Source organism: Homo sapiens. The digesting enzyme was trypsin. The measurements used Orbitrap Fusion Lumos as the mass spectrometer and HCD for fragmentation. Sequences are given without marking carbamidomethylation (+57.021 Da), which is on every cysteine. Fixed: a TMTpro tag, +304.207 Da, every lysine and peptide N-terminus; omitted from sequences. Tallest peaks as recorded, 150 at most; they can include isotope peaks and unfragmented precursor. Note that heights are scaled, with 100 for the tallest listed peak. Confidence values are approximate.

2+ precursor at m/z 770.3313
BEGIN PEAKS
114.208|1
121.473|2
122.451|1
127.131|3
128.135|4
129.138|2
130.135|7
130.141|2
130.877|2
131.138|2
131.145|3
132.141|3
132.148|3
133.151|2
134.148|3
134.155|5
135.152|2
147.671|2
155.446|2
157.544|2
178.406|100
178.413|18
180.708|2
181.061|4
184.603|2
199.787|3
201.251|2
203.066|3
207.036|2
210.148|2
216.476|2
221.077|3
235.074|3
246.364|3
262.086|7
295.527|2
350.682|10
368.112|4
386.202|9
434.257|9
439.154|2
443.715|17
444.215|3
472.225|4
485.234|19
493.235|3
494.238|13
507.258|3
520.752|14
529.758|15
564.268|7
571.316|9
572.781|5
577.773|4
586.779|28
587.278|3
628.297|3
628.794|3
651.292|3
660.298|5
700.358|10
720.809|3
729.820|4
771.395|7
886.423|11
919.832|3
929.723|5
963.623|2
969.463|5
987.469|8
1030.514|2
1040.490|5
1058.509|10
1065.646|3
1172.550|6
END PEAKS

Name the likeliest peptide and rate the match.
EHEADTANM[Oxidation]SD [very strong]

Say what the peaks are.
b8++	586.779
b6-H2O++	485.234
b5++	443.715
b7++	529.758
b7-H2O++	520.752
b6++	494.238
b5+	886.423
b3+	700.358
b7+	1058.509
b2+	571.316
b1+	434.257
b6+	987.469
internal-NM[Oxidation]	262.086
reporter ion	130.135
b8+	1172.550
b7-H2O+	1040.490
b9++	660.298
b6-H2O+	969.463
reporter ion	134.155
y3+	368.112
reporter ion	128.135
b8-H2O++	577.773
reporter ion	132.141
internal-M[Oxidation]S	235.074
y2+	221.077
b8++ isotope	587.278
y2-H2O+	203.066
reporter ion	131.145
reporter ion	127.131
b9-H2O++	651.292
reporter ion	134.148
b5++ isotope	444.215
reporter ion	132.148
reporter ion	135.152
reporter ion	129.138
a7+	1030.514
reporter ion	130.141
reporter ion	131.138
reporter ion	133.151

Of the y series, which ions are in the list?
y2 and y3.